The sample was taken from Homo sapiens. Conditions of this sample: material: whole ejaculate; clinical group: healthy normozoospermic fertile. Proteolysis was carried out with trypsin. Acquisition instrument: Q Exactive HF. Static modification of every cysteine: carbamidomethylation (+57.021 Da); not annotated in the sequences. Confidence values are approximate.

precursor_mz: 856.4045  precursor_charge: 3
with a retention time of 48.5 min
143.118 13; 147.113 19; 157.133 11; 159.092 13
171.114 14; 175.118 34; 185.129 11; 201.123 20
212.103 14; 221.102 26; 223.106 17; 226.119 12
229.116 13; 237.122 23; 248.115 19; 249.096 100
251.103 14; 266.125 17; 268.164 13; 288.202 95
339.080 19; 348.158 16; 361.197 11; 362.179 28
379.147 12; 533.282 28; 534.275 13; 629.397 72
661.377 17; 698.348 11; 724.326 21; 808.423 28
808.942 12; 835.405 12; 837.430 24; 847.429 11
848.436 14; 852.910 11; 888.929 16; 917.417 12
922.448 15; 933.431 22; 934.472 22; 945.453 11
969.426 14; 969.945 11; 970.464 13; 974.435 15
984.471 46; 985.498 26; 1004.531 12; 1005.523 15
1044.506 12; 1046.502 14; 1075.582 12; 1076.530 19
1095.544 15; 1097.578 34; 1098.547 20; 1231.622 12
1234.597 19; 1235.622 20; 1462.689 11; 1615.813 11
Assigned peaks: 175.118 y1 | 533.282 y4 | 661.377 y5 | 847.429 y7 | 934.472 y8 | 1005.523 y9 | 1076.530 y10 | 1462.689 y13 | 852.910 y15^2 | 1044.506 y20^2 | 251.103 b2 | 974.435 b10-H2O | 223.106 a2
What it could be:
* YSNDGAALAELEEQAASAN[Deamidated]KPNFR [0.90]
Molecular formula: C109H167N31O41 | Calculated mass: 2566.1936 Da | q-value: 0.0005 | Protein's organism: Homo sapiens | Precursor neutral mass: 2566.192 Da | Stretches of unproven order: Y1-S2, N3-D4, G5-A9, E10-L11, E12-Q14, A18-N19, P21-F23